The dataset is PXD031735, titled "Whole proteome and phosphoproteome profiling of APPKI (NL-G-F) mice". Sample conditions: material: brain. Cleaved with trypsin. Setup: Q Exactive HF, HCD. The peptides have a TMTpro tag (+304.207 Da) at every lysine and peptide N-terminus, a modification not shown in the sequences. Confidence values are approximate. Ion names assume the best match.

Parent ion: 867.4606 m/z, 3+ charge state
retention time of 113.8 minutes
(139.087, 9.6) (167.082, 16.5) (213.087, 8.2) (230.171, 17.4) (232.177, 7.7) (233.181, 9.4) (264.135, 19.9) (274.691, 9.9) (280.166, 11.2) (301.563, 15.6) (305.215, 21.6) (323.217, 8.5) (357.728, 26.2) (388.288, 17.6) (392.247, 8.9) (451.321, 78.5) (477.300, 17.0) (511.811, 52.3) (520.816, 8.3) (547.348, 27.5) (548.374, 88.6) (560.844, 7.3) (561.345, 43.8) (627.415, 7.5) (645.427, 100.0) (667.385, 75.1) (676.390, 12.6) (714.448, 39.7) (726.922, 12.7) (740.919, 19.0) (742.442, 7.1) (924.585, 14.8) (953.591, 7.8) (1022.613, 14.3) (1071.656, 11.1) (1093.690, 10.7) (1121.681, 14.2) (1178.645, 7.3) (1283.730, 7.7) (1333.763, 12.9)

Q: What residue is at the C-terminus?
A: Lysine (K)

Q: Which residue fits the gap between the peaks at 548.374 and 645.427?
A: The gap equals 97.053 and corresponds to proline (P), which has a residue mass of 97.053.

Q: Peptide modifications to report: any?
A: Yes. To be listed: phosphorylation on S4 and phosphorylation on S11.

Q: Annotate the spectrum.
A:
| m/z | ion |
|---|---|
| 451.321 | y1 +K |
| 548.374 | y2 +P |
| 274.691 | y2++ |
| 645.427 | y3 +P |
| 323.217 | y3++ |
| 392.247 | b1 +S |
| 953.591 | b3 +KE |
| 477.300 | b3++ |
| 627.415 | y3-H2O |
| 714.448 | y4-H3PO4 |
| 357.728 | y4-H3PO4++ |
| 924.585 | y6-H3PO4 |
| 1071.656 | y7-H3PO4 |
| 1283.730 | y9-H3PO4 |
| 1022.613 | b4-H3PO4 |
| 511.811 | b4-H3PO4++ |
| 1121.681 | b5-H3PO4 |
| 561.345 | b5-H3PO4++ |
| 1333.763 | b7-H3PO4 |
| 667.385 | b7-H3PO4++ |
| 740.919 | b8-H3PO4++ |
| 213.087 | int. PD |
| 305.215 | cleaved tag |

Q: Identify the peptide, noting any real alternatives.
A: {"SKES[Phospho]VPDFPLS[Phospho]PPK": 0.99}

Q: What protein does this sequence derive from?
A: Stathmin (Stmn1, P54227), residues 28 to 41.

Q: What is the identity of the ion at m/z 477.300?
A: Ion b3++ is the peak at m/z 477.300: the first 3 residues (SKE), charge 2+.